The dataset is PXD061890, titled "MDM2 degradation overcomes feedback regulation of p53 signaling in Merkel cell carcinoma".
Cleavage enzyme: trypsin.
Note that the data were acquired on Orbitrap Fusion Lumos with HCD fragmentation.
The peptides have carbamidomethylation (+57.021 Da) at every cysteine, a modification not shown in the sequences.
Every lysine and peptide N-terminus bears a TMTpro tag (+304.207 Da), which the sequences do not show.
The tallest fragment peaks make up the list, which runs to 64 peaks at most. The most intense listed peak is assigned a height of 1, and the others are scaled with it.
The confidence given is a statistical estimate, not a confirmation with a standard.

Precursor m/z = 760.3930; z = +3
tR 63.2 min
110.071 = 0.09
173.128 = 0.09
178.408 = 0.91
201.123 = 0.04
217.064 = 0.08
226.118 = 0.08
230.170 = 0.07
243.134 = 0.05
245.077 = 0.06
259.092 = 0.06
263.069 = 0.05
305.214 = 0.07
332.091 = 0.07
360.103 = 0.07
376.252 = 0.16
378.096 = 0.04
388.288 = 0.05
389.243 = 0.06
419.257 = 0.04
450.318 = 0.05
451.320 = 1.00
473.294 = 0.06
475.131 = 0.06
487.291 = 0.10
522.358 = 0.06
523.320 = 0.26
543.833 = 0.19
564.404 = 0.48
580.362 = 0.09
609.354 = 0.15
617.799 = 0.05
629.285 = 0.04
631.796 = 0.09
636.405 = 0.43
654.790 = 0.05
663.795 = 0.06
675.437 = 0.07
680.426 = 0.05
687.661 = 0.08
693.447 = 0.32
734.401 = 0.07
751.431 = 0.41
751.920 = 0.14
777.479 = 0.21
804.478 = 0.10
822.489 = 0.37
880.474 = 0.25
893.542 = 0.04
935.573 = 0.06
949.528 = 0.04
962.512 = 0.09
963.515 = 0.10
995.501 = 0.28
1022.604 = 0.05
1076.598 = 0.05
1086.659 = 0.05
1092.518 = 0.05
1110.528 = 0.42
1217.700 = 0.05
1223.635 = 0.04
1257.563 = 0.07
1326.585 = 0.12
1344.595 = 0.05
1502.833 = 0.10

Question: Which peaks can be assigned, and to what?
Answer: 451.320 y1; 564.404 y2; 693.447 y3; 822.489 y4; 935.573 y5; 1022.604 y6; 376.252 b1; 523.320 b2; 636.405 b3; 751.431 b4; 880.474 b5; 995.501 b6; 1110.528 b7; 1257.563 b8; 1344.595 b9; 675.437 y3-H2O; 804.478 y4-H2O; 1092.518 b7-H2O; 1326.585 b9-H2O; 173.128 int(SL-CO); 201.123 int(SL); 243.134 int(LE); 245.077 int(DE); 259.092 int(EE); 263.069 int(DM(+15.99)); 360.103 int(DED); 378.096 int(DDM(+15.99)); 475.131 int(DEDD); 305.214 cleaved tag

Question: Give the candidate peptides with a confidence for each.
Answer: AFLDEDDM(+15.99)SLEEIK - 0.99

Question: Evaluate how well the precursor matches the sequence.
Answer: Computed m/z 760.3918, giving +1.6 ppm error.